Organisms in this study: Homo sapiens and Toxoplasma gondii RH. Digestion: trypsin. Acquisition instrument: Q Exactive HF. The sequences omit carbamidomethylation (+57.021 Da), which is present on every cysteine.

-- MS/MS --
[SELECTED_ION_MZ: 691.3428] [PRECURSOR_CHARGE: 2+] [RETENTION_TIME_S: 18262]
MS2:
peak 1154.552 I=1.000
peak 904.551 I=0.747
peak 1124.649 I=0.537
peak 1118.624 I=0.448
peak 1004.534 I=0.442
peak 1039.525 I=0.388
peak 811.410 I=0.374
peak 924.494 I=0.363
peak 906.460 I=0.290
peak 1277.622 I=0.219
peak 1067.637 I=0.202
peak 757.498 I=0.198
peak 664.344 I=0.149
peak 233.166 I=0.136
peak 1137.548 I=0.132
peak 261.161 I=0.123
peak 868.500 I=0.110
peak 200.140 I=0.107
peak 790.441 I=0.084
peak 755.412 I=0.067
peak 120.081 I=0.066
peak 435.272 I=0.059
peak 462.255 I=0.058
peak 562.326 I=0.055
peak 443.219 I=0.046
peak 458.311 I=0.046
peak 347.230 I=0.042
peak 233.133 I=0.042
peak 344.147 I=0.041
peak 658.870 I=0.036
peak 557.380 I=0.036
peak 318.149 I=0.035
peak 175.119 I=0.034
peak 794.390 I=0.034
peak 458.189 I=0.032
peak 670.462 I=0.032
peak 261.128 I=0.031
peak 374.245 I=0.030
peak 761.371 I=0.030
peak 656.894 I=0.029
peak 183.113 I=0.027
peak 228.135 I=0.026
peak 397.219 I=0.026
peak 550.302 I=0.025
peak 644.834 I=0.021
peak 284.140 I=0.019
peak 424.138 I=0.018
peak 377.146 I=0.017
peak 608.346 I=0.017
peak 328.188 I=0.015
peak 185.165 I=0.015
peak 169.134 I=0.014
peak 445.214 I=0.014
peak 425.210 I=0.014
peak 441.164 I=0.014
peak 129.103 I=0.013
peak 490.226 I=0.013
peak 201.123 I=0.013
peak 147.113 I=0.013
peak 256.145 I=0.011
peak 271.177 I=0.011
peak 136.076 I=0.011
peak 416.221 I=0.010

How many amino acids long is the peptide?
It contains 11 residues.

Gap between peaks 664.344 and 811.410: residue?
They sit 147.066 apart, and that matches phenylalanine (F) (residue mass 147.068).

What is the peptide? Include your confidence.
NLDDLFNDFLR
Confidence: 0.99
Lower-ranked matches: -

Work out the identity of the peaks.
120.08 -> imm F | 175.12 -> y1 | 200.14 -> a2 | 228.14 -> b2 | 271.18 -> y2-NH3 | 344.15 -> LDD internal | 377.15 -> FND internal | 435.27 -> y3 | 441.16 -> b4-NH3 | 458.19 -> b4 | 550.30 -> y4 | 664.34 -> y5 | 794.39 -> y6-NH3 | 811.41 -> y6 | 924.49 -> y7 | 1039.53 -> y8 | 1154.55 -> y9